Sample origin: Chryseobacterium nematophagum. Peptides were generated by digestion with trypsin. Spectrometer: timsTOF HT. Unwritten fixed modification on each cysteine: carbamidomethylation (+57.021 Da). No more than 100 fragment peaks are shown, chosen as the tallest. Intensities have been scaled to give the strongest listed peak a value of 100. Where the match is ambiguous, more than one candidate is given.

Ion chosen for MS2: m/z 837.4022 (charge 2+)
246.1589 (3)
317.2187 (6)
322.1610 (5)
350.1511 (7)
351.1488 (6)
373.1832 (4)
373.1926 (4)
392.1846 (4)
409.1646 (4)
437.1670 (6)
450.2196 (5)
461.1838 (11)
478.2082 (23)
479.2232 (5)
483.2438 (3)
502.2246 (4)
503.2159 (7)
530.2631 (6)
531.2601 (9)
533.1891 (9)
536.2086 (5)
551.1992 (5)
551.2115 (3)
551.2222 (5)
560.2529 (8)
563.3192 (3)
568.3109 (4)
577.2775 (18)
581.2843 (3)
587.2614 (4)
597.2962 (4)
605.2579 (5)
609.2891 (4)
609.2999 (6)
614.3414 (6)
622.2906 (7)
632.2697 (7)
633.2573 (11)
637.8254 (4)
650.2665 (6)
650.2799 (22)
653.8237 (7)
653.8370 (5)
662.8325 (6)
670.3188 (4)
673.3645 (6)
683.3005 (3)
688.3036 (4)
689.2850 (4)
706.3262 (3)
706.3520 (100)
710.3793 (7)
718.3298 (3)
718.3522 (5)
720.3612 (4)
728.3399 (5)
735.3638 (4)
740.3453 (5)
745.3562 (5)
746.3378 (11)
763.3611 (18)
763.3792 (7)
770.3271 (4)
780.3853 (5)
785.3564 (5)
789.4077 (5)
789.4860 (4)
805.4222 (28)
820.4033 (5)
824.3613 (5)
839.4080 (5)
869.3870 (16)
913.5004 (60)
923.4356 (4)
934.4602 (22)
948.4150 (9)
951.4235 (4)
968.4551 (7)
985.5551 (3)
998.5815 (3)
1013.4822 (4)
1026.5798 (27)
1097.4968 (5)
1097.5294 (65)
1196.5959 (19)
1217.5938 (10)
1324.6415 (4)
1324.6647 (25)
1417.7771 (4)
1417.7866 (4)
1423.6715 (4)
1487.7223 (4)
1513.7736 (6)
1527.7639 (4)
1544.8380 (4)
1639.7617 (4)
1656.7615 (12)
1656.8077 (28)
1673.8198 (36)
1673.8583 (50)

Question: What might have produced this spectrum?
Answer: WYQVYEVPFTDAR - very strong, 99%

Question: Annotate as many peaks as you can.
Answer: y_2 (246.16) | a_2 (322.16) | b_2 (350.15) | VYE internal (392.18) | a_3 (450.22) | b_3-NH3 (461.18) | b_3 (478.21) | b_4-NH3 (560.25) | b_4 (577.28) | y_5 (609.30) | y_11-H2O^2+ (653.82) | y_11^2+ (662.83) | y_6 (706.35) | y_12-H2O^2+ (735.36) | b_5 (740.35) | y_7 (805.42) | b_6 (869.39) | y_8 (934.46) | b_7-NH3 (951.42) | b_7 (968.46) | y_9 (1097.53) | y_10 (1196.60) | y_11 (1324.66) | y_12 (1487.72)

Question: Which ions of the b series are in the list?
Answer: b2, b3, b4, b5, b6 and b7.

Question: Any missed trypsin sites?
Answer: Count: 0.